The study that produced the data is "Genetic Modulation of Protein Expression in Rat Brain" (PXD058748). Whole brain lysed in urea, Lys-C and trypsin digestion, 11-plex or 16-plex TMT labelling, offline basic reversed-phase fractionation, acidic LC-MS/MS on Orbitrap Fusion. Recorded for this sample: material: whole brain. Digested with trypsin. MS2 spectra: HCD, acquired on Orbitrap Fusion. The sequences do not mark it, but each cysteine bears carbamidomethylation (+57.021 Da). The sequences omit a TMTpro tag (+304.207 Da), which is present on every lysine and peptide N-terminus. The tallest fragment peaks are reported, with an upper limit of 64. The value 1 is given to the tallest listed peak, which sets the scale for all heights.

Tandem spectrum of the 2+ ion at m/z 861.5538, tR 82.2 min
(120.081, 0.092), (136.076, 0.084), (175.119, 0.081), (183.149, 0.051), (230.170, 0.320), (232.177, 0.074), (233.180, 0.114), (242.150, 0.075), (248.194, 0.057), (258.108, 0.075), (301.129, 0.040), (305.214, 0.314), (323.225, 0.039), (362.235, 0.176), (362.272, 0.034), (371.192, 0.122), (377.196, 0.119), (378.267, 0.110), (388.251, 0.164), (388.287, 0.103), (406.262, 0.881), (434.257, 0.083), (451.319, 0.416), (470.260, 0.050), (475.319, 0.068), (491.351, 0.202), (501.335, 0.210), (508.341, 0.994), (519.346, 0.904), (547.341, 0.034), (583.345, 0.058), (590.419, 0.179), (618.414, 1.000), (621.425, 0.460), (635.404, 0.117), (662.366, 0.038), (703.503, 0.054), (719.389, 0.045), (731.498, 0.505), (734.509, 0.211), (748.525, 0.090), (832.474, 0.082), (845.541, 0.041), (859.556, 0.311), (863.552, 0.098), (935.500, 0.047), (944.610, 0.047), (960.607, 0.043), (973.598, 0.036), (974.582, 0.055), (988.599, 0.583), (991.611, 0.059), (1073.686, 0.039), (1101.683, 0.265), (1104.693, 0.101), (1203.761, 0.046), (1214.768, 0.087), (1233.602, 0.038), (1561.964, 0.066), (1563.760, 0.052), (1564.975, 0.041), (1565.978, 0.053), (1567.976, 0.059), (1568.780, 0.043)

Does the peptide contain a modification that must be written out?
No, nothing to report.

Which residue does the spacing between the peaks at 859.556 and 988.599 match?
For a gap of 129.043, the match is glutamate (E), with residue mass 129.043.

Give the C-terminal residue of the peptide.
K = lysine.

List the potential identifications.
TIVLQEIIGK
ID confidence: confident

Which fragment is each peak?
618.414 -> b3, 508.341 -> y2, 519.346 -> b2, 406.262 -> b1, 988.599 -> b6, 731.498 -> b4, 621.425 -> y3, 451.319 -> y1, 305.214 -> tag ion, 859.556 -> b5, 1101.683 -> b7, 734.509 -> y4, 501.335 -> b2-H2O, 491.351 -> a2, 590.419 -> a3, 371.192 -> internal LQE, 378.267 -> a1, 1104.693 -> y7, 863.552 -> y5, 1214.768 -> b8, 258.108 -> internal QE, 242.150 -> internal LQ, 991.611 -> y6, 974.582 -> y6-NH3, 703.503 -> a4, 470.260 -> internal VLQE, 1203.761 -> y8, 960.607 -> a6, 845.541 -> y5-H2O, 1073.686 -> a7, 973.598 -> y6-H2O